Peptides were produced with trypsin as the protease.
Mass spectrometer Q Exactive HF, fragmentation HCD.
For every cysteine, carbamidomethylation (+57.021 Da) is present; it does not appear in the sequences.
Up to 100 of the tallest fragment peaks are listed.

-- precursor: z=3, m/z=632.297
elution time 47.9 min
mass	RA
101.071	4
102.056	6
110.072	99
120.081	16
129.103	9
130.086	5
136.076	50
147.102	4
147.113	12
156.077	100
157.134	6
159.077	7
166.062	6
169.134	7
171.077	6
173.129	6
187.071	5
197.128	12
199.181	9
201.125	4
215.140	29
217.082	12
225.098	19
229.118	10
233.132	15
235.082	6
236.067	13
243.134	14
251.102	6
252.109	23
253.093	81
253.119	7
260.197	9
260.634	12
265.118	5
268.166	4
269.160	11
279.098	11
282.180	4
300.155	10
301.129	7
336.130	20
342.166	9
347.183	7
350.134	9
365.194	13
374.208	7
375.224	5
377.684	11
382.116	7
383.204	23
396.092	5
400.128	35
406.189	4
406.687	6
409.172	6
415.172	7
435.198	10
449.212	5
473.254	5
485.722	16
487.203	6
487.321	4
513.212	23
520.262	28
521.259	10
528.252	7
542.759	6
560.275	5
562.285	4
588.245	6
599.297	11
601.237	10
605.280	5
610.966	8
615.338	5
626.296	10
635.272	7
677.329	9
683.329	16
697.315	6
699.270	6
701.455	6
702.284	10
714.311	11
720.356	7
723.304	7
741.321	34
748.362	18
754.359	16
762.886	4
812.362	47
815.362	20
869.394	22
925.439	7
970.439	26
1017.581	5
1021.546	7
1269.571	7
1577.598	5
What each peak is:
* 110.072 = imm H
* 136.076 = imm Y
* 156.077 = y1+
* 159.077 = int DA-CO
* 187.071 = int DA
* 197.128 = int LT-H2O
* 201.125 = int LD-CO
* 215.140 = int LT
* 217.082 = int TD
* 225.098 = a2+
* 229.118 = int LD
* 235.082 = b2-H2O+
* 252.109 = int HN
* 253.093 = b2+
* 260.634 = y4++
* 269.160 = y2+
* 300.155 = int LDA
* 301.129 = int YH
* 336.130 = b3-CH4SO+
* 342.166 = y5++
* 350.134 = int DAY
* 365.194 = y3-H2O+
* 374.208 = int M[+15.9949]IL
* 377.684 = y6++
* 382.116 = b3-H2O+
* 383.204 = y3+
* 400.128 = b3+
* 406.687 = b7++
* 415.172 = int YHN
* 435.198 = y7++
* 449.212 = b4-CH4SO+
* 485.722 = y8++
* 513.212 = b4+
* 520.262 = y4+
* 528.252 = int YHNI
* 610.966 = parent-CH4SO+++
* 626.296 = b5+
* 677.329 = b6-CH4SO+
* 683.329 = y5+
* 723.304 = b6-H2O+
* 741.321 = b6+
* 748.362 = b7-CH4SO+
* 754.359 = y6+
* 812.362 = b7+
* 869.394 = y7+
* 925.439 = b8+
* 970.439 = y8+
* 1269.571 = y11+
Proposed sequence: DHM[+15.9949]ILDALTDAYHNIH [high]
Chemical formula: C82H123N23O27S
Calculated mass: 1893.8679 Da
Bonds covered: 14 of 15
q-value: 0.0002
Observed mass: 1893.869 Da
Residues whose order the peaks leave open: D1-H2